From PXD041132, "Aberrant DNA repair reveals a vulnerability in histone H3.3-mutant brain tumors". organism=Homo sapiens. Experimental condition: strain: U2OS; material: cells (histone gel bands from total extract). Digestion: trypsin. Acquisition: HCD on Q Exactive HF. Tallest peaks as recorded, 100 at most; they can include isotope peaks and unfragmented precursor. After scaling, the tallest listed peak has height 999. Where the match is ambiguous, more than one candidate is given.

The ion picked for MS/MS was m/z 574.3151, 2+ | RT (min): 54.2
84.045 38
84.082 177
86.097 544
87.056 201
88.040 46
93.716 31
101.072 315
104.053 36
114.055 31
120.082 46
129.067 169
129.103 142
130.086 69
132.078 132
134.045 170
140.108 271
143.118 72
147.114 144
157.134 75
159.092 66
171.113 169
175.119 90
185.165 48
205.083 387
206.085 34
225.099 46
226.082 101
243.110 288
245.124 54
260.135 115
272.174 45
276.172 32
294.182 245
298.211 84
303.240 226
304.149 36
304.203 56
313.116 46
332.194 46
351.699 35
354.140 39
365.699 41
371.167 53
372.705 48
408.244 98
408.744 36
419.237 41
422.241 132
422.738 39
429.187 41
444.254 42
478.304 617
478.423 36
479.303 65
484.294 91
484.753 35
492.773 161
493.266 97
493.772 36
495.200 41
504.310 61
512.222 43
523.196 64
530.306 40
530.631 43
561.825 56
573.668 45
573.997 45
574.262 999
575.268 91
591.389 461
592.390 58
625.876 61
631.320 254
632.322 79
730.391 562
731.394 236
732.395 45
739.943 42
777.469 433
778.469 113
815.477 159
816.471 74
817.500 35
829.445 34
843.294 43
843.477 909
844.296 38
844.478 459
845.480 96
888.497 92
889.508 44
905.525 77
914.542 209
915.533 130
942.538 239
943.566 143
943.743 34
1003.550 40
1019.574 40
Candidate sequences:
#1 GANQWIK[Propionyl]FK (90%)
Error: -2.6 ppm
Matched intensity: 36%
Bond coverage: 7 of 8
Protein: Pyruvate dehydrogenase E1 component subunit alpha, somatic form, mitochondrial (PDHA1, P08559)
Protein positions: 379-387
Species: Homo sapiens
Neutral mass: 1146.616 Da
Order taken from the database: G1-A2
Fragment annotation: 84.045 immonium Q-NH3, 84.082 immonium K-NH3, 86.097 immonium L/I, 87.056 immonium N, 101.072 a2, 120.082 immonium F, 129.067 b2, 129.103 y1-H2O, 130.086 y1-NH3, 147.114 y1, 159.092 immonium W, 225.099 b3-H2O, 226.082 b3-NH3, 243.110 b3, 276.172 y2-H2O, 294.182 y2, 354.140 b4-NH3, 371.167 b4, 429.187 internal NQW, 478.304 y3, 479.303 y3 iso1, 484.294 internal WIK[Propionyl], 591.389 y4, 592.390 y4 iso1, 777.469 y5, 778.469 y5 iso1, 888.497 y6-NH3, 889.508 y6-NH3 iso1, 905.525 y6, 1019.574 y7